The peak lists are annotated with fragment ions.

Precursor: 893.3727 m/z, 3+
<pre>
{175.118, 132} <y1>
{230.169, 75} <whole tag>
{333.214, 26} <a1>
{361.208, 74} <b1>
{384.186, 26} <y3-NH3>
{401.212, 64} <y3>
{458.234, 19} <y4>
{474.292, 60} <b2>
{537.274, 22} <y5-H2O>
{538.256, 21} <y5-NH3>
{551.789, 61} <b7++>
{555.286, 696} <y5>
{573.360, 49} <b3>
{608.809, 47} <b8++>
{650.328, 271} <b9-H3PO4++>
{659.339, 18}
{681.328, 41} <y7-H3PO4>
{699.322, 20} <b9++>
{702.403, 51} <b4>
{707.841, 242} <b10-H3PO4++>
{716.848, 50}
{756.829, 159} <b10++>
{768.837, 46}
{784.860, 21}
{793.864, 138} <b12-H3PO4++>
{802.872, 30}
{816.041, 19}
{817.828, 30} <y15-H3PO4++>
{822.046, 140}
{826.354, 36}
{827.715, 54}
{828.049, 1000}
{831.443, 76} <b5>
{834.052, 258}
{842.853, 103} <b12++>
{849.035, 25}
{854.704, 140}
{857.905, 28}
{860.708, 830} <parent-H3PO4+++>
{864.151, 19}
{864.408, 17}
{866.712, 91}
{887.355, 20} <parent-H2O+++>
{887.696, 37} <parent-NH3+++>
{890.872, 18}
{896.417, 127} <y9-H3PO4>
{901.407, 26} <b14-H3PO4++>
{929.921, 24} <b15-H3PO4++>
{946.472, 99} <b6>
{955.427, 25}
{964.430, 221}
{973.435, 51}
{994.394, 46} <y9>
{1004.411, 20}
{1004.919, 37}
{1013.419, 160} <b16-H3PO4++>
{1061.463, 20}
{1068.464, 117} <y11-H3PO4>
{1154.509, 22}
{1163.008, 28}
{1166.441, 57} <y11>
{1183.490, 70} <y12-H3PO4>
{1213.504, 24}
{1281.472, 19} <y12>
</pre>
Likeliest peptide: (tmt)-MLVEEDRNT(ph)DGDSQGS(ph)PGPER [0.99]
PTMs: a TMT 6/10/11-plex tag on the N-terminus, phosphorylation on T9 and phosphorylation on S16; Chemical formula: C98[13C]4H167N30[15N]O47P2S; Mass error: +1.2 ppm; Explained intensity: 63%; Cleavages seen: 15 of 20; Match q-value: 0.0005; Measured neutral mass: 2677.096 Da

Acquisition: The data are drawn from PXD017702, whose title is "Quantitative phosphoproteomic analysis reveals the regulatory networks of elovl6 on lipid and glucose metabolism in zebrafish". The sample was taken from Danio rerio. The study asks how loss of the fatty acid elongase elovl6 rewires lipid and glucose metabolism in zebrafish liver. Livers of wild-type and elovl6 knockout fish (three fish pooled per sample, three samples per genotype) were analysed by transcriptomics, TMT proteomics and TMT phosphoproteomics. These runs are high-pH fractions of one TMT-labelled, phosphopeptide-enriched pool holding both genotypes. Experimental condition: material: liver; extract: IMAC phosphopeptide enrichment; tmt mix: wild type and elovl6 knockout livers. Digest: trypsin. The measurements used Q Exactive Plus as the mass spectrometer and HCD for fragmentation.